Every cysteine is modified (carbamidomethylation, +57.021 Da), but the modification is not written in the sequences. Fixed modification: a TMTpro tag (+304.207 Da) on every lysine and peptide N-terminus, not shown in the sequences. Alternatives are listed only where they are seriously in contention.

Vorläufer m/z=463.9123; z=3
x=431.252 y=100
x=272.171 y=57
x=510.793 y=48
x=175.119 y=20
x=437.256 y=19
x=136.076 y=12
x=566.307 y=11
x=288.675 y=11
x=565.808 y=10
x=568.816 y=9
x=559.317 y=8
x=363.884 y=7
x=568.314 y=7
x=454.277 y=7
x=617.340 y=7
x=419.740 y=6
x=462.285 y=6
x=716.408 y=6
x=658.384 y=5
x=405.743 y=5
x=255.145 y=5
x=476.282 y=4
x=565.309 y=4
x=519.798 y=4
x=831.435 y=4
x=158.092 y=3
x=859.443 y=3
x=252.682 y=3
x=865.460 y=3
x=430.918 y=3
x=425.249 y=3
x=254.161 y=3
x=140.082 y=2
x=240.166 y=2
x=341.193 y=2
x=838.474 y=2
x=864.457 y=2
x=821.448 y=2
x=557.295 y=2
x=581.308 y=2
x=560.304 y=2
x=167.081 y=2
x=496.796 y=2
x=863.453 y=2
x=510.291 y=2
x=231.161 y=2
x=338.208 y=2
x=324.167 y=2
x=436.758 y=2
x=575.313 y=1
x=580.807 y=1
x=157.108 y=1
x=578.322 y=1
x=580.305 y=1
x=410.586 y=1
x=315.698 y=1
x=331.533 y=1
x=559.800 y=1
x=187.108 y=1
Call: RDVYLS[+79.9663]PR
Match confidence: firm
PTMs: phosphorylation on S6; Molecular formula: C52[13C]7H98N15[15N]2O19P; Share of listed intensity explained: 71%; Bonds covered: 7 of 7; Measured neutral mass: 1388.715 Da; Order not shown by the fragments: none
Labelled peaks: 175.119 [y1], 272.171 [y2], 231.161 [b1++], 288.675 [b2++], 338.208 [b3++], 838.474 [b4], 419.740 [b4++], 476.282 [b5++], 157.108 [y1-H2O], 158.092 [y1-NH3], 254.161 [y2-H2O], 255.145 [y2-NH3], 341.193 [y3-H3PO4], 454.277 [y4-H3PO4], 617.340 [y5-H3PO4], 716.408 [y6-H3PO4], 831.435 [y7-H3PO4], 559.317 [b2-NH3], 658.384 [b3-NH3], 821.448 [b4-NH3], 510.793 [b6-H3PO4++], 431.252 [precursor-H3PO4+++], 136.076 [Y immonium]

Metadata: The sample was taken from Homo sapiens. Sample details: run type: fraction series; extract: Fe-NTA phosphopeptide enrichment; fraction: 23. The proteins had been digested by trypsin. Mass spectrometer Orbitrap Ascend, fragmentation HCD.